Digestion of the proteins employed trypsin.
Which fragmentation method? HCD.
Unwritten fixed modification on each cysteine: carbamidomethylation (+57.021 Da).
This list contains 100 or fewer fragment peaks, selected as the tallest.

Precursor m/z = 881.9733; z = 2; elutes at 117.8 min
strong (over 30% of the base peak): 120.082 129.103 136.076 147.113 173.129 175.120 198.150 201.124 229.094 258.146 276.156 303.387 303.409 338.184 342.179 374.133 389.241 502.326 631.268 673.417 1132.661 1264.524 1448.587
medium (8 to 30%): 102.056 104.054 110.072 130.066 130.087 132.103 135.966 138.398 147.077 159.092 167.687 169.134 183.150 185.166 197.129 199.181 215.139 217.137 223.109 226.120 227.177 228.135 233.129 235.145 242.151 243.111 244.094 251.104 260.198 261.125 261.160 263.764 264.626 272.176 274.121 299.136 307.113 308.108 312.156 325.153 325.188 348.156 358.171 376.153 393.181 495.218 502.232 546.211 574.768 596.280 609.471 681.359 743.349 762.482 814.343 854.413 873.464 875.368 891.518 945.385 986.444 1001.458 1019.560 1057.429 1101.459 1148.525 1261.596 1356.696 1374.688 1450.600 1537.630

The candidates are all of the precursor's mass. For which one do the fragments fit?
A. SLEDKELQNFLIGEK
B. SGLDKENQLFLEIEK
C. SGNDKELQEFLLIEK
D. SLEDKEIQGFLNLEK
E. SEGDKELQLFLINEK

C, SGNDKELQEFLLIEK. Series b and y, matched ions: 3 for A, 7 for B, 15 for C, 5 for D and 2 for E.

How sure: 99%
Ions assigned: 102.06 [imm(E)]; 120.08 [imm(F)]; 129.10 [y1-18]; 130.09 [y1-17]; 147.11 [y1]; 258.15 [y2-18]; 276.16 [y2]; 358.17 [internal-NDK]; 374.13 [b4]; 389.24 [y3]; 502.23 [b5]; 502.33 [y4]; 574.77 [b10^2]; 631.27 [b6]; 762.48 [y6]; 854.41 [b8-18]; 873.46 [p-17^2]; 891.52 [y7]; 1001.46 [b9]; 1132.66 [y9]; 1148.53 [b10]; 1261.60 [b11]; 1356.70 [b12-18]; 1374.69 [b12]